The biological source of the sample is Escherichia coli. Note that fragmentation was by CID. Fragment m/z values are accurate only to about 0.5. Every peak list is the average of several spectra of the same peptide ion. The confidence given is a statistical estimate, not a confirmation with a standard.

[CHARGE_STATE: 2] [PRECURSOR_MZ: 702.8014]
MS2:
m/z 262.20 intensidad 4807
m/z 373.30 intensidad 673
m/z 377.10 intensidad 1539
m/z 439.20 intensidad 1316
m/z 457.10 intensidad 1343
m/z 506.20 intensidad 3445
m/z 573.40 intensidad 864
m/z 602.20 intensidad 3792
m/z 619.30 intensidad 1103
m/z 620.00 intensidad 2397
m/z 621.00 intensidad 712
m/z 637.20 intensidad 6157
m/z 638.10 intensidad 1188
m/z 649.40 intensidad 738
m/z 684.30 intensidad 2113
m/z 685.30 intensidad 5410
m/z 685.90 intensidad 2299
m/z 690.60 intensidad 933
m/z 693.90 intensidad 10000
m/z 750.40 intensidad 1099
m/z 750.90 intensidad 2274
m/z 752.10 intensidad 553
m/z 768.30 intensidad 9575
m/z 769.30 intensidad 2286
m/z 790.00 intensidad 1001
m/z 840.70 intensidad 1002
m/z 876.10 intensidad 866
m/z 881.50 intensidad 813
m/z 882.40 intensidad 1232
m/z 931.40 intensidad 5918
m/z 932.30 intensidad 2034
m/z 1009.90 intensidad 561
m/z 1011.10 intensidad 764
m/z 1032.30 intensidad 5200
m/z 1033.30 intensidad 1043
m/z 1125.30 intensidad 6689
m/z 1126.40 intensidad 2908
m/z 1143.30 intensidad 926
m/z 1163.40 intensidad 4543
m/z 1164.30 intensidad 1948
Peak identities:
mz,ion
262.20,y2 +SR
377.10,y3 +D
506.20,y4 +E
637.20,y5 +M
768.30,y6 +M
931.40,y7 +Y
1032.30,y8 +T
1163.40,y9 +M
373.30,b3 +QLM
1143.30,b9
573.40,y9-18^2
882.40,b7-17
1125.30,b9-18
457.10,b4-17 or y7-18^2
619.30,b5-18 or y5-18
693.90,precursor-18^2
638.10,y5 iso1
769.30,y6 iso1
932.30,y7 iso1
1033.30,y8 iso1
1164.30,y9 iso1
Rank 1: QLMTYMMEDSR - confident
Organism: Escherichia coli